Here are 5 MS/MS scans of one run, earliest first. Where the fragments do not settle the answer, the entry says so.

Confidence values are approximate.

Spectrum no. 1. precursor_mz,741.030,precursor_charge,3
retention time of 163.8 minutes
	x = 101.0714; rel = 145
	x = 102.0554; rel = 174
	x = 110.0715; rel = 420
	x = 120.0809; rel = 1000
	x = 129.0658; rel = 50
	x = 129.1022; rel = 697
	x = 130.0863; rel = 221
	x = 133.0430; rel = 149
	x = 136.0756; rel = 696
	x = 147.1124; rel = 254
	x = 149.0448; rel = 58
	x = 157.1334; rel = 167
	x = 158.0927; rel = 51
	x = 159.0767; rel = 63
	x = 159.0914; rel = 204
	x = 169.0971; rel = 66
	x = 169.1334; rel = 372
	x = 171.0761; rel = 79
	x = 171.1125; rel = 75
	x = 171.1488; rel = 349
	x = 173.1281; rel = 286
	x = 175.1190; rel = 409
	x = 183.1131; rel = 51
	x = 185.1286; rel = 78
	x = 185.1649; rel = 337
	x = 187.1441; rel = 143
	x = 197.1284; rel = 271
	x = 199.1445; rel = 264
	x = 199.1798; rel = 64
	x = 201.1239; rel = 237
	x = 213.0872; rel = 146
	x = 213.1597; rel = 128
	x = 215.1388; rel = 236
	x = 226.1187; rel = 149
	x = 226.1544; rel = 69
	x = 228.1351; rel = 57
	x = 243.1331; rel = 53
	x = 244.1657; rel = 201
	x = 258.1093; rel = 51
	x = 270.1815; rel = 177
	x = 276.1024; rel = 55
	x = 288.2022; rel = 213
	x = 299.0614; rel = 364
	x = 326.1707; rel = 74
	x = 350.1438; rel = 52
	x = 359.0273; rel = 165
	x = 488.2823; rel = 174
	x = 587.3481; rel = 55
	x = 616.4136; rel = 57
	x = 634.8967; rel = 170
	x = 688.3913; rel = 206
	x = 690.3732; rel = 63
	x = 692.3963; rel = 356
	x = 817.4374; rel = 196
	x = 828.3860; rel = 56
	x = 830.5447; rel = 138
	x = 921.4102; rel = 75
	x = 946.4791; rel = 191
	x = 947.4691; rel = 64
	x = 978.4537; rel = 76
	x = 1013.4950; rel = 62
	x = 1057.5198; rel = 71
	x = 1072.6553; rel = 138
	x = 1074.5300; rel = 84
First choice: IEDGNNFGVSIQEETVAELR selected as M+1 (likely); else IEDGN[+0.9840]NFGVSIQEETVAELR (unlikely); else IEDGNN[+0.9840]FGVSIQEETVAELR (unlikely)
Peak identities (first sequence): 101.0714 [Q immonium] | 102.0554 [E immonium] | 120.0809 [F immonium] | 158.0927 [y1-NH3] | 175.1190 [y1] | 215.1388 [a2] | 243.1331 [b2] | 288.2022 [y2] | 488.2823 [y4] | 587.3481 [y5] | 688.3913 [y6] | 817.4374 [y7] | 946.4791 [y8] | 1057.5198 [y9-NH3] | 1074.5300 [y9]

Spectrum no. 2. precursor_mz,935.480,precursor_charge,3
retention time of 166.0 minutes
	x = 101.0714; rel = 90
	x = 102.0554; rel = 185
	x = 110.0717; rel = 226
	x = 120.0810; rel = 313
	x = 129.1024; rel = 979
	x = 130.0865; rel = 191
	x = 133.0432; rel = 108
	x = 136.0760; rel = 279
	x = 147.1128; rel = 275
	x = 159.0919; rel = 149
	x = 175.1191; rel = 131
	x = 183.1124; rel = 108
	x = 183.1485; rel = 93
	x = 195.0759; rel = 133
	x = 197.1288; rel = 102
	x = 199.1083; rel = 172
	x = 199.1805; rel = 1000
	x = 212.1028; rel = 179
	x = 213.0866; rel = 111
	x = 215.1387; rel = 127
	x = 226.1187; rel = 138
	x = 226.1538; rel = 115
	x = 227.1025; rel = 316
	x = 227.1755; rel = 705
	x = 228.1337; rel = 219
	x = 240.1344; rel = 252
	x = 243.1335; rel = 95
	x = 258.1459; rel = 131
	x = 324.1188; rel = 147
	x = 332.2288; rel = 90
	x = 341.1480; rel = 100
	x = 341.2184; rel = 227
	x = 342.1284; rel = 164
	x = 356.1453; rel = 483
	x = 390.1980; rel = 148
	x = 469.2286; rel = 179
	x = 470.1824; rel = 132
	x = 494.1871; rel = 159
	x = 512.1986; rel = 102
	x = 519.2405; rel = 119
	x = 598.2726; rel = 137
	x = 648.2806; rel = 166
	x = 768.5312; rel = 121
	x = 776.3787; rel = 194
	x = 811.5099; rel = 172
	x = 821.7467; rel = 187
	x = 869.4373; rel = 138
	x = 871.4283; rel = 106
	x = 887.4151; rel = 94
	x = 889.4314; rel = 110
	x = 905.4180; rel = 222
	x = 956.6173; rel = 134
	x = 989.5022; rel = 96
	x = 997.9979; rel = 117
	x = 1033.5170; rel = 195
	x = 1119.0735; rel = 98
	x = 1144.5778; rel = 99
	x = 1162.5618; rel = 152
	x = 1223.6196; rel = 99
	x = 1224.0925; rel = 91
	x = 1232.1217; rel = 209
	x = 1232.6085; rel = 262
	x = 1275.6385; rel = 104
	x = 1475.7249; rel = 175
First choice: ILNPEEIEKYVAEIEKEKEENEK selected as M+1 (probable)
Peak identities: 102.0554 [E immonium] | 129.1024 [y1-H2O] | 130.0865 [y1-NH3] | 136.0760 [Y immonium] | 147.1128 [y1] | 199.1083 [PE-CO internal] | 199.1805 [a2] | 212.1028 [NP internal] | 215.1387 [EI-CO internal] | 227.1025 [PE internal] | 227.1755 [b2] | 228.1337 [LN internal] | 243.1335 [EI internal] | 258.1459 [y2-H2O] | 341.1480 [NPE internal] | 341.2184 [b3] | 356.1453 [PEE internal] | 390.1980 [y3] | 469.2286 [PEEI internal] | 519.2405 [y4] | 598.2726 [PEEIE internal] | 648.2806 [y5] | 776.3787 [y6] | 821.7467 [y20+++] | 869.4373 [y14++] | 887.4151 [y7-H2O] | 905.4180 [y7] | 997.9979 [y16++] | 1033.5170 [y8] | 1119.0735 [y18++] | 1162.5618 [y9] | 1232.1217 [y20++] | 1275.6385 [y10] | 1475.7249 [y12]

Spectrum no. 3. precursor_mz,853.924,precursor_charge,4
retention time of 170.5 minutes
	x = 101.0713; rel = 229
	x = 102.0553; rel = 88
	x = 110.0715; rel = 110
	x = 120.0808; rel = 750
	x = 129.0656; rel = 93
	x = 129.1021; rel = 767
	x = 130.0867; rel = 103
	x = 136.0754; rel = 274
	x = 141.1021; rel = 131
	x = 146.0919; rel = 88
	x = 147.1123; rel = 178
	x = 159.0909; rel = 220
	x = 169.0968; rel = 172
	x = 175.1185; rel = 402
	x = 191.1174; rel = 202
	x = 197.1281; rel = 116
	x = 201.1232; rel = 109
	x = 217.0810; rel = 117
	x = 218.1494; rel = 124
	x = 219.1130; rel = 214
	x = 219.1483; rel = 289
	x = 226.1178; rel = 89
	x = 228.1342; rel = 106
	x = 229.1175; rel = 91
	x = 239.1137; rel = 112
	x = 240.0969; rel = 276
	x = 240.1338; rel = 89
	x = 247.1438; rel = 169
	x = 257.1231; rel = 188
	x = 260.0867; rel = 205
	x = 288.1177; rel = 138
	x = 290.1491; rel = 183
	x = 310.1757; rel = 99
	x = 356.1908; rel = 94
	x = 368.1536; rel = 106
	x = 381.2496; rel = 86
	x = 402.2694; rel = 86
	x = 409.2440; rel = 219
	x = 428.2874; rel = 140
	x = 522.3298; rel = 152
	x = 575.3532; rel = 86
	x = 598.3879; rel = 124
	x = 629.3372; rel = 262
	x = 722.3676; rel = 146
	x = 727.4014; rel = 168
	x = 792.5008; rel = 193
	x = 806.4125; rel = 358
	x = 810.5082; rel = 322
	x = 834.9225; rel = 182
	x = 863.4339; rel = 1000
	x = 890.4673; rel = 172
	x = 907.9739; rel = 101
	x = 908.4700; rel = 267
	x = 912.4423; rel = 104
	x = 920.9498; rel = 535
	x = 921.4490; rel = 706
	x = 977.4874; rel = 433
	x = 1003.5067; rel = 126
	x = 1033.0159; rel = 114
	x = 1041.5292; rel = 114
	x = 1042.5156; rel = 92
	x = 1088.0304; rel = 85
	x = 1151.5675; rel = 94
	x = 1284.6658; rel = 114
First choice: FVSEAWQQVQQQLDGGPAGEGGPRPVQYVER (probable)
Peak identities: 101.0713 [Q immonium] | 102.0553 [E immonium] | 120.0808 [F immonium] | 129.0656 [AG internal] | 136.0754 [Y immonium] | 141.1021 [PA-CO internal] | 159.0909 [W immonium] | 169.0968 [PA internal] | 175.1185 [y1] | 197.1281 [PV internal] | 201.1232 [LD-CO internal] | 217.0810 [SE internal] | 219.1483 [a2] | 226.1178 [GPA internal] | 228.1342 [QV internal] | 229.1175 [LD internal] | 247.1438 [b2] | 257.1231 [QQ internal] | 288.1177 [SEA internal] | 356.1908 [QQV internal] | 629.3372 [y11++] | 722.3676 [y13++] | 806.4125 [y15++] | 834.9225 [y16++] | 863.4339 [y17++] | 890.4673 [y7] | 912.4423 [y18-NH3++] | 920.9498 [y18++] | 921.4490 [y18++ 13C] | 977.4874 [y19++]

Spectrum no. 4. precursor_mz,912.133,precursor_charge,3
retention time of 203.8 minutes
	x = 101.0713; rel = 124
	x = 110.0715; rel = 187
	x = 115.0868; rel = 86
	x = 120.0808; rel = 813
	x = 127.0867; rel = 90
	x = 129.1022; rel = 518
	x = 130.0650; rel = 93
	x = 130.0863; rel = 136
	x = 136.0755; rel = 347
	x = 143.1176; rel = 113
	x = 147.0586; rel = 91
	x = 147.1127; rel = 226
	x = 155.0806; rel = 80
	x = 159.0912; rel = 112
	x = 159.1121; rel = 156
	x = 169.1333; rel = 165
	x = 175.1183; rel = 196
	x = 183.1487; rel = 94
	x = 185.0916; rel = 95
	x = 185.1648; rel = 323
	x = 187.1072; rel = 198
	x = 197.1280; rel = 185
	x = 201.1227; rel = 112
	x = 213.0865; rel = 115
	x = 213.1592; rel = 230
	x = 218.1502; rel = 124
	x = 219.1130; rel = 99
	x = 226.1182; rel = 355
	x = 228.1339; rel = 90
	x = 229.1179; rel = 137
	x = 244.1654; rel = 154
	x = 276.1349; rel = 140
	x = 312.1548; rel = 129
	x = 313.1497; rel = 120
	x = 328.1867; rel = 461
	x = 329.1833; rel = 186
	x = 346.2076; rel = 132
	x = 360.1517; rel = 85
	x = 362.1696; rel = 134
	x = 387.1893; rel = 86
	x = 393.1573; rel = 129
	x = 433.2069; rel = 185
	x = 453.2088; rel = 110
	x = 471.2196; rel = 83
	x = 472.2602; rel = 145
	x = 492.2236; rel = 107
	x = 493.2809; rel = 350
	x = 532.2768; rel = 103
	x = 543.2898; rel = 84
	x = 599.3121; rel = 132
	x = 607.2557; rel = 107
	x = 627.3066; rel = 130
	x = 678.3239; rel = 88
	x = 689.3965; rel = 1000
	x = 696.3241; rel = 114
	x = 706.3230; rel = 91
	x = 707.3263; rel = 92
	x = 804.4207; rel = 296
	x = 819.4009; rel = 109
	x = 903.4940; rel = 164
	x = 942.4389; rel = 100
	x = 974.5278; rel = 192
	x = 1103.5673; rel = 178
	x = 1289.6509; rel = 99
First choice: [+43.0058]-VIDVFAMPQSGTGVSVEAVDPVFQAK (probable)
Peak identities: 101.0713 [Q immonium] | 115.0868 [a1] | 120.0808 [F immonium] | 129.1022 [y1-H2O] | 130.0863 [y1-NH3] | 147.1127 [y1] | 201.1227 [y2-NH3] | 218.1502 [y2] | 312.1548 [VDP internal] | 313.1497 [PQS internal] | 328.1867 [IDV internal] | 329.1833 [y3-NH3] | 346.2076 [y3] | 362.1696 [DVF internal] | 387.1893 [SVEA internal] | 433.2069 [DVFA internal] | 471.2196 [PQSGT internal] | 493.2809 [y4] | 543.2898 [y10-H2O++] | 599.3121 [b5-H2O] | 689.3965 [y6] | 804.4207 [y7] | 819.4009 [b7] | 903.4940 [y8] | 974.5278 [y9] | 1103.5673 [y10] | 1289.6509 [y12]

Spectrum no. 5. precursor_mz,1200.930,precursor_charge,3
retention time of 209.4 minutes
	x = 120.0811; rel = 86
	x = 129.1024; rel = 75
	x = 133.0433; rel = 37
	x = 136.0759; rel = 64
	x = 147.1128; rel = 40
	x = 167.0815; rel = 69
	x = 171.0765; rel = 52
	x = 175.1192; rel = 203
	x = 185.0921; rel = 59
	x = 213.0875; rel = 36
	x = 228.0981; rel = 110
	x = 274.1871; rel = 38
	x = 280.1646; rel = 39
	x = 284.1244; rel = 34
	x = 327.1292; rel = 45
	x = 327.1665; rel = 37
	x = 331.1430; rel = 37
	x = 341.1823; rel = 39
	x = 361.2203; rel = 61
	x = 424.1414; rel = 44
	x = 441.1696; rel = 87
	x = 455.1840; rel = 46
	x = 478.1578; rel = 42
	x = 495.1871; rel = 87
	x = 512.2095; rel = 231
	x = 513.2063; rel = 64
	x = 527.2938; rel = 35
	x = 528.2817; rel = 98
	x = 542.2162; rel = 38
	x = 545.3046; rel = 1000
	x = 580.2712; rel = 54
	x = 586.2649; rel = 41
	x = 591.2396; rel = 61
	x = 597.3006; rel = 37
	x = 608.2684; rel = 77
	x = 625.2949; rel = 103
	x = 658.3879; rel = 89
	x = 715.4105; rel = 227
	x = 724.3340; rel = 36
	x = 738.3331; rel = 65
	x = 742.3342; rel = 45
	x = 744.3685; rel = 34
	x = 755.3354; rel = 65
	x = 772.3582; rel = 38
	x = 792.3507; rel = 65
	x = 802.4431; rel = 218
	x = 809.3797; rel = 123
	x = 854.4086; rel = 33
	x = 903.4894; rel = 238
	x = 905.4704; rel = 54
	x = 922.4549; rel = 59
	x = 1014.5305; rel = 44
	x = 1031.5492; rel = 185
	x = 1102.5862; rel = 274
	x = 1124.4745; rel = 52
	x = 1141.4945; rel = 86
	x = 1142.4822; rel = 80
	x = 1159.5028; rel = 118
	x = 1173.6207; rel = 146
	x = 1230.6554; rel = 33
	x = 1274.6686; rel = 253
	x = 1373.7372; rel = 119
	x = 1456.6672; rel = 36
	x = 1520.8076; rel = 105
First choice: LGC[+57.0215]SPAN[+0.9840]GNSTVPSLPDNNALFVTAAQTSGLPSSVR (likely); else LGC[+57.0215]SPANGN[+0.9840]STVPSLPDNNALFVTAAQTSGLPSSVR (unlikely)
Localization is not certain.
Peak identities (first sequence): 120.0811 [F immonium] | 133.0433 [C(cam) immonium] | 167.0815 [SP-H2O internal] | 175.1192 [y1] | 185.0921 [SP internal] | 213.0875 [PD internal] | 274.1871 [y2] | 284.1244 [PAN[+0.9840] internal] | 327.1292 [PDN internal] | 331.1430 [b3] | 361.2203 [y3] | 441.1696 [PDNN internal] | 512.2095 [PDNNA internal] | 527.2938 [y5-H2O] | 528.2817 [y5-NH3] | 542.2162 [PAN[+0.9840]GNS internal] | 545.3046 [y5] | 586.2649 [b6] | 625.2949 [PDNNAL internal] | 658.3879 [y6] | 715.4105 [y7] | 802.4431 [y8] | 903.4894 [y9] | 1014.5305 [y10-NH3] | 1031.5492 [y10] | 1102.5862 [y11] | 1141.4945 [b12-H2O] | 1142.4822 [b12-NH3] | 1159.5028 [b12] | 1173.6207 [y12] | 1274.6686 [y13] | 1373.7372 [y14] | 1456.6672 [b15] | 1520.8076 [y15]

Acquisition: Species: Homo sapiens. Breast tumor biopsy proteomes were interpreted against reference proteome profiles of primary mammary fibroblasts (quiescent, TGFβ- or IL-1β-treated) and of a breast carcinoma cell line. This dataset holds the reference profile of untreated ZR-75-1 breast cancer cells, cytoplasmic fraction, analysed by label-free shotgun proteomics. Sample details: strain: ZR-75-1; material: cultured breast cancer cells; health: breast carcinoma cell line; method: label-free LC-MS/MS, Q Exactive. The sample was digested using trypsin. MS/MS fragmentation: HCD.